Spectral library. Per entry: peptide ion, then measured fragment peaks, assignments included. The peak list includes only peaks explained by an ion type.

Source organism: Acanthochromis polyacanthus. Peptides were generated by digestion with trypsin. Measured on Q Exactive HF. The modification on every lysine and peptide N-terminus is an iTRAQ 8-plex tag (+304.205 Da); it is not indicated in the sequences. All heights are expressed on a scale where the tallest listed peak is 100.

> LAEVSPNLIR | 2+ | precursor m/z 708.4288
175.119	63	y1+
271.176	7	y2-NH3+
288.202	8	y2+
305.210	37	intact tag
325.186	11	int PNL
390.299	16	a1+
418.294	73	b1+
489.331	24	b2+
595.354	9	y5-NH3+
612.381	10	y5+
618.373	18	b3+
699.410	15	y6+
717.436	9	b4+
798.487	22	y7+
804.471	12	b5+
927.527	22	y8+
998.564	63	y9+
1015.563	9	b7+
1111.641	100	b8-NH3+
ID confidence: near certain

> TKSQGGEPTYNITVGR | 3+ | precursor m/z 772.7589
136.076	16	immonium Y
175.119	76	y1+
232.140	38	y2+
305.210	60	intact tag
331.210	31	y3+
406.260	16	b1+
419.781	15	b2++
432.256	32	y4+
527.327	21	b4++
648.869	43	b7++
659.383	20	y6+
822.449	25	y7+
923.489	15	y8+
1020.548	100	y9+
1263.633	23	y12+
1478.732	15	y14+
ID confidence: near certain